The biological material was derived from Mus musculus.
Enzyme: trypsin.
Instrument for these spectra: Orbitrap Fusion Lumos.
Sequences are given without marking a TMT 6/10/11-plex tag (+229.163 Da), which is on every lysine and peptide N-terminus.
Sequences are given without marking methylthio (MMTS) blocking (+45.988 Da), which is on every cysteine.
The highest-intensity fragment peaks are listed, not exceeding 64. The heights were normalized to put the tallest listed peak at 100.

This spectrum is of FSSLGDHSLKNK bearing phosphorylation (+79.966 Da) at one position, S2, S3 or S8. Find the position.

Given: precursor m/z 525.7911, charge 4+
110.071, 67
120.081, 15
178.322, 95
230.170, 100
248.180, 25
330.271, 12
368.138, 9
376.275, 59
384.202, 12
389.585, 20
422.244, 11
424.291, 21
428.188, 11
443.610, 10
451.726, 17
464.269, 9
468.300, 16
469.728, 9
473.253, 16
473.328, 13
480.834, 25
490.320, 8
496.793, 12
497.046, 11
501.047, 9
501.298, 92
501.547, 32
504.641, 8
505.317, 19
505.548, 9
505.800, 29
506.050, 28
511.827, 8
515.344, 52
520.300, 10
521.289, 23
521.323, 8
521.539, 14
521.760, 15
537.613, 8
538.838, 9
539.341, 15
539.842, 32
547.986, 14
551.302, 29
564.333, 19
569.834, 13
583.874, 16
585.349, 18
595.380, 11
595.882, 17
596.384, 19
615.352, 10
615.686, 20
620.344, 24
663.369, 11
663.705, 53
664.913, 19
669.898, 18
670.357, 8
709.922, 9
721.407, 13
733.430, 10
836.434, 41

Ion evidence (b3 at 551.302, y5^2 at 564.333 and b6 at 836.434) fits S8, not S3. It is S8, and not S2, that fits b3 at 551.302, y5^2 at 564.333 and b6 at 836.434. Answer: S8 (FSSLGDHS[Phospho]LKNK).

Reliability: near certain, 99%
Matched peaks:
m/z 110.071: Imm-H
m/z 120.081: Imm-F
m/z 230.170: tag ion
m/z 376.275: y1
m/z 422.244: y6^3
m/z 424.291: y3^2
m/z 464.269: b2
m/z 480.834: y4^2
m/z 490.320: y2
m/z 501.298: parent-98^4
m/z 501.547: parent-98^4+i
m/z 515.344: y5-98^2
m/z 521.289: parent-18^4
m/z 521.539: parent-17^4
m/z 521.760: b8-98^2
m/z 537.613: b10^3
m/z 551.302: b3
m/z 564.333: y5^2
m/z 583.874: y6-98^2
m/z 669.898: y8-98^2
m/z 721.407: b5
m/z 836.434: b6